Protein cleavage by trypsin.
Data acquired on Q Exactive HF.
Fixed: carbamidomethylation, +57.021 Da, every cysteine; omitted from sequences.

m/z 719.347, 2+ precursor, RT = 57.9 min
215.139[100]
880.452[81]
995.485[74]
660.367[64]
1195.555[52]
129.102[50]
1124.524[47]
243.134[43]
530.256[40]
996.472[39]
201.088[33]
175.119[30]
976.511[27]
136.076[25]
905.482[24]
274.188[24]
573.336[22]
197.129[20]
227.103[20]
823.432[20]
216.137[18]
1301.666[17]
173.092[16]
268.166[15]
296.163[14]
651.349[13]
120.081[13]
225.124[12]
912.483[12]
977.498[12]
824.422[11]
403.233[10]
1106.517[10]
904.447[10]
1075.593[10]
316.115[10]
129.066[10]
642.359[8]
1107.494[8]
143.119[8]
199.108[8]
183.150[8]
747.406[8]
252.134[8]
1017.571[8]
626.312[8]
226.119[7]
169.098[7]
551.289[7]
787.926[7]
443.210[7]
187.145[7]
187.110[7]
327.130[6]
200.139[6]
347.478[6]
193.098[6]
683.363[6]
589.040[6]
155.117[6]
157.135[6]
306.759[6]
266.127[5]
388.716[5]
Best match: ELAEDGYSGVE(+14.02)VR
Confidence in the match: 65%
Observed mass: 1436.679 Da
Marked peaks:
  175.119 y1 +R
  274.188 y2 +V
  573.336 y5 +GVE(+14.02)
  660.367 y6 +S
  823.432 y7 +Y
  880.452 y8 +G
  995.485 y9 +D
  1124.524 y10 +E
  1195.555 y11 +A
  243.134 b2 +EL
  443.210 b4 +AE
  642.359 y6-H2O
  1106.517 y10-H2O
  1107.494 y10-NH3
  225.124 b2-H2O
  296.163 b3-H2O
  215.139 a2
  173.092 int. AE-CO
  201.088 int. AE
  316.115 int. AED
  136.076 immonium Y